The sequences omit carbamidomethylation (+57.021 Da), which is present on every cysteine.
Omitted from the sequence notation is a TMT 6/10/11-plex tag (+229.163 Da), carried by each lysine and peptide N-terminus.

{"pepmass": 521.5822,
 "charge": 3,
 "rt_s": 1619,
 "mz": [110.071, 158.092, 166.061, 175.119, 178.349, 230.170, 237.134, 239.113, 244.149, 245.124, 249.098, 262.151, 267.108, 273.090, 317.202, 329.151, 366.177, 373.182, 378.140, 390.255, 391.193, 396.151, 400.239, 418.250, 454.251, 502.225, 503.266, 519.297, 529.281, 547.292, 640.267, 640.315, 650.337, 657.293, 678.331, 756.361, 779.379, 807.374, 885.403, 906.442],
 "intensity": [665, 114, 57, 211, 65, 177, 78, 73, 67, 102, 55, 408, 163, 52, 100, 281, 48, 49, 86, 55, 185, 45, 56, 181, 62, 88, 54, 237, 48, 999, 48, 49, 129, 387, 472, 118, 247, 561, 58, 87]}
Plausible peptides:
1. STEMEVHEESR | 0.99
Mods: only the fixed ones
Theoretical neutral mass: 1561.7245 Da
Precursor mass error: +0.2 ppm
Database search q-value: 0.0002
Order not shown by the fragments: H7-E8
Ion assignments:
mz,ion
175.12,y1
262.15,y2
391.19,y3
657.29,y5
329.15,y5^2+
756.36,y6
885.40,y7
317.20,b1
418.25,b2
547.29,b3
678.33,b4
807.37,b5
906.44,b6
158.09,y1-17
245.12,y2-17
373.18,y3-18
502.23,y4-18
640.27,y5-17
400.24,b2-18
529.28,b3-18
390.26,a2
519.30,a3
650.34,a4
779.38,a5
237.13,int(VH)
239.11,int(HE-28)
249.10,int(HE-18)
267.11,int(HE)
366.18,int(EVH)
378.14,int(HEE-18)
396.15,int(HEE)
110.07,imm. H
230.17,whole tag

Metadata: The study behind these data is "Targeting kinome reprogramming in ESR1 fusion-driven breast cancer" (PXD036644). The study covers Homo sapiens and Mus musculus. Conditions of this sample: material: patient-derived xenograft tumor; clinical group: ER-positive breast cancer; fraction: 04. The proteins underwent trypsin digestion. Measured on LTQ Orbitrap (HCD).